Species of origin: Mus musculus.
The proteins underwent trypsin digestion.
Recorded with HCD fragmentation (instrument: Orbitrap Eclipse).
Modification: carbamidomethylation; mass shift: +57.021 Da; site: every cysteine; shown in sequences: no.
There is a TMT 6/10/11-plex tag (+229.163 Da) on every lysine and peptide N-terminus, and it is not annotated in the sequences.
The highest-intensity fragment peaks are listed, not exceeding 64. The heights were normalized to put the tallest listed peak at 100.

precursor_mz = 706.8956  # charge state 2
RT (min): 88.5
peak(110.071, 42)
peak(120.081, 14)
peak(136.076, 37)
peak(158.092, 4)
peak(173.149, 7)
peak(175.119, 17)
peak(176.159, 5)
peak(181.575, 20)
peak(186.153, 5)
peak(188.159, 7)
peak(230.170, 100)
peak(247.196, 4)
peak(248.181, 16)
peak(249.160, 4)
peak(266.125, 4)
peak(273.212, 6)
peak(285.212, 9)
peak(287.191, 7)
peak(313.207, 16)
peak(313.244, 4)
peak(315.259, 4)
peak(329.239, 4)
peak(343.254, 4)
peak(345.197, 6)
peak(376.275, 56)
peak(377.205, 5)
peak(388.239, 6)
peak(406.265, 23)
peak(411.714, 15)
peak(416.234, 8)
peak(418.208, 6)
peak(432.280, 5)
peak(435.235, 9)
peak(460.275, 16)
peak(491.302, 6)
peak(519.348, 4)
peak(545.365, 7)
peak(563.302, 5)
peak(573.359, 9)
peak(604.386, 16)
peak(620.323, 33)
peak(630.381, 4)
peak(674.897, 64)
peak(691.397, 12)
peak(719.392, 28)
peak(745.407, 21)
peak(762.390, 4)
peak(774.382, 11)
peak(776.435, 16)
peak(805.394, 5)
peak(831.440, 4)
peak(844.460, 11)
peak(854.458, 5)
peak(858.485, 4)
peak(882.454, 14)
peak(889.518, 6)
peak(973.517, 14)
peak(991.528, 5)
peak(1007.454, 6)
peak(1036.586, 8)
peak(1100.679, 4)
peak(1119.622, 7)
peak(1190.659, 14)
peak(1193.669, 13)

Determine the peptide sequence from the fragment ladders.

Taking the precursor at m/z 706.8956 with its charge of 2+, we get a neutral mass of 1411.777 Da.

y ladder, read from the C-terminal end, beginning with water plus a proton (19.018):
y1 376.275: +357.257 = K(+229.16)
y2 491.302: +115.027 = D
y3 604.386: +113.084 = L/I
y5 776.435: +172.049 = a gap that fits D + G (order open)
y6 889.518: +113.083 = L/I
y7 1036.586: +147.068 = F
Whole peptide (MH+) minus the last y ion: 376.20 = M(+15.99) with the terminal +229.16

Combined: M(+15.99)FL[gap 172.049]LDK. These steps give only the mass of each gap. L = Leu or Ile.

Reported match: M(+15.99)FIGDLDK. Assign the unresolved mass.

The gap of 172.049 is GD, calculated 172.048.
Total: 1411.779 Da calculated, 1411.777 Da from the precursor.

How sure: confident
Matched peaks: 120.08 Imm-F; 230.17 cleaved tag; 376.28 y1; 377.21 b1; 460.28 b2-CH4SO; 491.30 y2; 573.36 b3-CH4SO; 604.39 y3; 630.38 b4-CH4SO; 674.90 precursor-CH4SO 2+; 745.41 b5-CH4SO; 776.44 y5; 858.49 b6-CH4SO; 889.52 y6; 973.52 b7-CH4SO; 1036.59 y7